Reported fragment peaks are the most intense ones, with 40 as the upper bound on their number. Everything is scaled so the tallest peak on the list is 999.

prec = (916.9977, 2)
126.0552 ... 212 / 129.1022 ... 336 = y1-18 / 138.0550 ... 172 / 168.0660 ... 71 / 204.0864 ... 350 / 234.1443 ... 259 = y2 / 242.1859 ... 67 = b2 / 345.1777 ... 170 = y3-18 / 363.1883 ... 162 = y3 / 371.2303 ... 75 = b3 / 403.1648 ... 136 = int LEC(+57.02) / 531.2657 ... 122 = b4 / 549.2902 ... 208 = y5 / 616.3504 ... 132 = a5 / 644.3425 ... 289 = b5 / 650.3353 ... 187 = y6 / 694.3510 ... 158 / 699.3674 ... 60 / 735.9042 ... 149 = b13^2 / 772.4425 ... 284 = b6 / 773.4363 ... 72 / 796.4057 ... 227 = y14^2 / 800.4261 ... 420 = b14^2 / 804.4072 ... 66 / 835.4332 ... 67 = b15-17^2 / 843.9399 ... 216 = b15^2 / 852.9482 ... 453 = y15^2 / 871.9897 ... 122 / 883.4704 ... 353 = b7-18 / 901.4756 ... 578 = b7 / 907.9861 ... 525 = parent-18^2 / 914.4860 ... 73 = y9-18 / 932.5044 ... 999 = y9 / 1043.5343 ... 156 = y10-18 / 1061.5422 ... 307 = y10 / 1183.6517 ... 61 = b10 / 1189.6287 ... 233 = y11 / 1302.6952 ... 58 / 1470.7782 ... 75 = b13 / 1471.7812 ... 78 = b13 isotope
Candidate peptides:
1) KLEC(+57.02)LKEPGKTSVESK (99%)
Elemental formula: C78H137N21O27S
Precursor error: +5.2 ppm
Share of listed intensity explained: 85%
Backbone bonds with an ion: 12 of 15
Taxon: Homo sapiens
Neutral mass: 1831.981 Da
Residues the ladder does not order: P8-K10, S12-V13

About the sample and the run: The biological material was derived from Homo sapiens. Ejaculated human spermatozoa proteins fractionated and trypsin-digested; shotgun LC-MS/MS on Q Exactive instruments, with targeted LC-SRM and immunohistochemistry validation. Experimental condition: material: ejaculated spermatozoa. Digestion protease: trypsin. The technique used to fragment the peptides was HCD.